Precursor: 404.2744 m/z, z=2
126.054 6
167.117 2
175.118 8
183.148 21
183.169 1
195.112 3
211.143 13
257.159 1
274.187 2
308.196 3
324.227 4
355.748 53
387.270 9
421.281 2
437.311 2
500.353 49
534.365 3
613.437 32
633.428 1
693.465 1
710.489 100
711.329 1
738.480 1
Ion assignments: 167.117 a2, 175.118 y1, 183.148 internal-PI-CO, 195.112 b2, 211.143 internal-PI, 257.159 y2-NH3, 274.187 y2, 308.196 b3, 324.227 internal-PIL, 355.748 y6^2+, 387.270 y3, 421.281 b4, 437.311 internal-PILL, 500.353 y4, 534.365 b5, 613.437 y5, 633.428 b6, 693.465 y6-NH3, 710.489 y6
Top hit: PPILLVR
Confidence: confident
Modifications: none
Chemical formula: C39H70N10O8
Calculated mass: 806.5378 Da
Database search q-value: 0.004
From protein: Solute carrier family 12 member 2 (SLC12A2, P55011)
Location: 1195-1201
Measured neutral mass: 806.534 Da

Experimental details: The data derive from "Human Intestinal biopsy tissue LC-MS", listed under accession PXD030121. The sample is from Homo sapiens. The sample: material: colon biopsy tissue; clinical group: severe ulcerative colitis; treatment: none (no infliximab history). Digestion was done with trypsin. Acquisition: HCD on Orbitrap Exploris 480.